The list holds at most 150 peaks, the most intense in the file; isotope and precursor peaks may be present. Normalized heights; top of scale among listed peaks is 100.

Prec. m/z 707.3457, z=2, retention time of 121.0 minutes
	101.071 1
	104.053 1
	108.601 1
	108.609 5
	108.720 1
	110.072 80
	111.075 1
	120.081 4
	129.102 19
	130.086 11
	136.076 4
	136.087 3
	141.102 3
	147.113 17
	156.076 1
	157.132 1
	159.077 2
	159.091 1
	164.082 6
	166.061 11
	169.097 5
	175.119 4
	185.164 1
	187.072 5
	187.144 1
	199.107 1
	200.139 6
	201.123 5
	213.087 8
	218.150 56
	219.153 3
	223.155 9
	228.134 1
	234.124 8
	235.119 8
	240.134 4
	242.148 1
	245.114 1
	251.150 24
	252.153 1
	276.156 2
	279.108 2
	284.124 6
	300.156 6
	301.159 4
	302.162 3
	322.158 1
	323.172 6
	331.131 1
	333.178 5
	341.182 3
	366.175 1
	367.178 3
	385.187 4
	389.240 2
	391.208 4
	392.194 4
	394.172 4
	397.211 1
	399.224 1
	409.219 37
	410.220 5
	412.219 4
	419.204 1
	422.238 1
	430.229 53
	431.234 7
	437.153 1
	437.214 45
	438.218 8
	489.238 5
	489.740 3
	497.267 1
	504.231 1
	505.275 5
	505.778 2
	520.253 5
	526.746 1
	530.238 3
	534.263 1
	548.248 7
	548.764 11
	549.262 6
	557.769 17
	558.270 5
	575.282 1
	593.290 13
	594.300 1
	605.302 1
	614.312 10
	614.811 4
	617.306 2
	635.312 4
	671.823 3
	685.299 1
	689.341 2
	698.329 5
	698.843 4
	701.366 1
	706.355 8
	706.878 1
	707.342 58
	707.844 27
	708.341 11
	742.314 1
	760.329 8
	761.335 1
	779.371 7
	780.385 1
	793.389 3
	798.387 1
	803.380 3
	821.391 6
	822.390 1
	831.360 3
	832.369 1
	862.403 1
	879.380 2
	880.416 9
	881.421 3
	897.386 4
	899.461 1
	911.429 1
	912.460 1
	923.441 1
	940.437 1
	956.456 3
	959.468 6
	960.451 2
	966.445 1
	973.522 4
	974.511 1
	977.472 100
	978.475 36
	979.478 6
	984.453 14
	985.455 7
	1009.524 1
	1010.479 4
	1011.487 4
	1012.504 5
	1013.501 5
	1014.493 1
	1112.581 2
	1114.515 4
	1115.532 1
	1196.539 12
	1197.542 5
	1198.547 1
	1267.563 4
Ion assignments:
110.072 → imm. H
111.075 → imm. H iso1
129.102 → y1-H2O
130.086 → y1-NH3
136.076 → imm. Y
147.113 → y1
159.077 → a2
159.091 → imm. W
187.072 → b2
199.107 → internal PT
200.139 → y2-H2O
201.123 → y2-NH3
213.087 → internal PD
218.150 → y2
219.153 → y2 iso1
223.155 → internal IH-CO
235.119 → internal HP
251.150 → internal IH
252.153 → internal IH iso1
284.124 → internal PDA
300.156 → b3
333.178 → y3
366.175 → internal DIH
367.178 → internal PTW-H2O
385.187 → internal PTW
409.219 → a4
410.220 → a4 iso1
412.219 → y4-H2O
419.204 → b4-H2O
430.229 → y4
431.234 → y4 iso1
437.214 → b4
438.218 → b4 iso1
489.238 → y8 2+
489.740 → y8 2+ iso1
534.263 → b5
548.248 → internal PTWY
548.764 → y9-H2O 2+
549.262 → y9-H2O 2+ iso1
557.769 → y9 2+
558.270 → y9 2+ iso1
575.282 → y5-H2O
593.290 → y5
605.302 → y10-H2O 2+
614.312 → y10 2+
614.811 → y10 2+ iso1
617.306 → b6-H2O
635.312 → b6
671.823 → y11 2+
698.329 → parent-H2O 2+
707.342 → parent 2+
707.844 → parent 2+ iso1
708.341 → parent 2+ iso2
760.329 → internal PTWYPD
761.335 → internal PTWYPD iso1
779.371 → y6
803.380 → b7-H2O
821.391 → b7
822.390 → b7 iso1
862.403 → y7-H2O
880.416 → y7
881.421 → y7 iso1
956.456 → a8
959.468 → y8-H2O
960.451 → y8-NH3
966.445 → b8-H2O
977.472 → y8
978.475 → y8 iso1
979.478 → y8 iso2
984.453 → b8
985.455 → b8 iso1
1114.515 → y9
1196.539 → b10
1197.542 → b10 iso1
1198.547 → b10 iso2
1267.563 → b11
Possible identities:
  ADIHPTWYPDAK 0.99
Chemical formula: C66H92N16O19; Precursor error: +3.1 ppm; Bonds covered: 11 of 11; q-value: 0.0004; Measured neutral mass: 1412.677 Da

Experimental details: The sample: organism: Synechococcus; treatment: cyanophage infection. Proteins were subjected to digestion with trypsin. Instrument: Q Exactive, HCD.